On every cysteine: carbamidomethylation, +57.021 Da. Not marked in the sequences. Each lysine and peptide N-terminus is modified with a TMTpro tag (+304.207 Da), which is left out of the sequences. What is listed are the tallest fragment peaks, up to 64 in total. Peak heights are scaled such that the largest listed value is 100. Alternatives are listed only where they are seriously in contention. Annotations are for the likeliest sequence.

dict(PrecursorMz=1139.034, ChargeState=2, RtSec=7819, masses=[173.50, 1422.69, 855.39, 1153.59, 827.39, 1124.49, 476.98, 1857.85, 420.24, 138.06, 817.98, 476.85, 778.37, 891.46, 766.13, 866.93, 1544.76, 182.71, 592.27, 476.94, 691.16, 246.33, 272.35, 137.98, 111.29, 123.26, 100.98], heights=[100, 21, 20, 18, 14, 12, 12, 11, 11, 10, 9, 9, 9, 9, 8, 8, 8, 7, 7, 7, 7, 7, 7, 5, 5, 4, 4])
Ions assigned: 592.27 = y5 | 778.37 = y7 +SV | 891.46 = y8 +L | 1153.59 = y10 +YV | 1422.69 = y13 +PGD | 1857.85 = y17 | 420.24 = b1 +D | 855.39 = b5 | 1124.49 = b8 +PGD | 827.39 = a5
Assignment: DSSTCPGDYVLSVSENSR
Confidence: high
Mods: only the fixed ones
Molecular formula: C87[13C]7H150N24[15N]2O37S
Theoretical neutral mass: 2276.0551 Da
Backbone bonds with an ion: 6 of 17
Protein: Crk-like protein (Crkl, P47941)
Taxon: Mus musculus
Measured neutral mass: 2276.053 Da

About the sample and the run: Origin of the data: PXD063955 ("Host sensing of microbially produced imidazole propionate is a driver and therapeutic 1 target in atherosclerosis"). Biological source: Mus musculus. Protease: trypsin. Fragmentation by HCD; spectra measured on Orbitrap Fusion.